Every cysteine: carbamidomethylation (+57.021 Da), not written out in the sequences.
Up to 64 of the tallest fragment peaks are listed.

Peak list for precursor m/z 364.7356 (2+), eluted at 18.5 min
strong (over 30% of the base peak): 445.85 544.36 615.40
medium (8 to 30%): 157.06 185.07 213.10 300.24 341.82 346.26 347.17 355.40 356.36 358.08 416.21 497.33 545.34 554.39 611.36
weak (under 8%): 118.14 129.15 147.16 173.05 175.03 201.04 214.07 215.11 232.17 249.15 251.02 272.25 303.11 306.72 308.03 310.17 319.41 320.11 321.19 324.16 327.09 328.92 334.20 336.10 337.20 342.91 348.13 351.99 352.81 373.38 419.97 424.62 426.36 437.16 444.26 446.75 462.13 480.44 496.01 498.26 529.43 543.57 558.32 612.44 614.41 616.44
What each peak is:
| m/z | ion |
|---|---|
| 118.14 | y1 |
| 175.03 | y2 |
| 232.17 | y3 |
| 303.11 | y4 |
| 416.21 | y5 |
| 544.36 | y6 |
| 615.40 | y7 |
| 185.07 | b2 |
| 426.36 | b4 |
| 497.33 | b5 |
| 554.39 | b6 |
| 611.36 | b7 |
| 157.06 | y2-H2O or a2 |
| 498.26 | b5+i |
| 545.34 | y6+i |
| 612.44 | b7+i |
| 616.44 | y7+i |
Best candidate: LAKLAGGV [very strong]
Monoisotopic mass: 727.4592 Da; Precursor mass error: -3.5 ppm; Intensity explained: 48%; Backbone bonds with an ion: 7 of 7; Protein: Chaperonin GroEL (groEL, P28598); Residues: 367-374; Peptide ends: one end was not made by the enzyme; Stretches of unproven order: none

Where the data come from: Sample from Bacillus subtilis subsp. subtilis str. 168. The sample: strain: 168 trp+; material: cells (intracellular proteins); extract: Arg-C digest; method: LTQ Orbitrap Elite, CID. Spectra were acquired by CID fragmentation. Fragment m/z values are accurate only to about 0.5.